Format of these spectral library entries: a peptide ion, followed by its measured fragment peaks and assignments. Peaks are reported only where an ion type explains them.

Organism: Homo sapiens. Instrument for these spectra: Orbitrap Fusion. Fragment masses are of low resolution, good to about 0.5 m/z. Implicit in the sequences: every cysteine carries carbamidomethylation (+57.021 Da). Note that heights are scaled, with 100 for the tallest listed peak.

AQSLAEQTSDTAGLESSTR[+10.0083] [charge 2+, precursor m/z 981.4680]
183.05 [17] b2-NH3,
185.03 [28] y1,
200.11 [46] b2,
269.07 [47] b3-H2O,
287.08 [47] b3,
355.04 [17] y3-H2O,
373.15 [19] y3,
400.14 [20] b4,
454.26 [19] b5-NH3,
460.21 [27] y4,
589.21 [31] y5,
702.42 [17] y6,
759.32 [62] y7,
830.39 [39] y8,
931.39 [56] y9,
932.47 [17] y9 isotope,
1046.41 [40] y10,
1133.44 [81] y11,
1134.43 [43] y11 isotope,
1234.48 [100] y12,
1235.51 [48] y12 isotope,
1344.49 [23] y13-H2O,
1362.55 [58] y13,
1363.54 [37] y13 isotope,
1473.58 [18] y14-H2O,
1491.56 [68] y14,
1492.56 [37] y14 isotope,
1562.64 [68] y15,
1563.60 [38] y15 isotope
Conf.: 0.99